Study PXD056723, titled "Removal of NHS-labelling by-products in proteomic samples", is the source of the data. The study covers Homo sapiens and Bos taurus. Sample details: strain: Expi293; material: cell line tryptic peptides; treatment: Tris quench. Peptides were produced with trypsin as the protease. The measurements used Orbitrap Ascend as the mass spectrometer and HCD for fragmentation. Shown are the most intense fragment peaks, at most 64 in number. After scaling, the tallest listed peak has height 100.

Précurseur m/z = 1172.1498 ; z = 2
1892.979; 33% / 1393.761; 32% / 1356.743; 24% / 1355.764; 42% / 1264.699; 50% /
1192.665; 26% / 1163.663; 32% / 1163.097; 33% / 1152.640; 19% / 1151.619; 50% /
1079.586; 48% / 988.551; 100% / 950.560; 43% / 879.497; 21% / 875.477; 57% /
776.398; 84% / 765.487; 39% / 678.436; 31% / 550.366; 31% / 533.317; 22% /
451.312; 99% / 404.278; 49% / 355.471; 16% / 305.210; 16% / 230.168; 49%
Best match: (tmtpro)-VEAGDVIYIEANSGAVK(tmtpro)
Assignment confidence: 99%
Next best: -
Error: -5.5 ppm
Share of listed intensity explained: 84%
Cleavages seen: 12 of 16
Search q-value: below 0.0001
Neutral mass: 2342.285 Da
Peak identities:
mz,ion
988.551,b7
451.312,y1
776.398,b5
875.477,b6
1264.699,b9
1151.619,b8
404.278,b1
1079.586,y8
950.560,y7
1355.764,y10
765.487,y5
1892.979,b16
1163.663,prec-NH3²⁺
1393.761,b10
678.436,y4
1192.665,y9
533.317,b2
879.497,y6
305.210,intact tag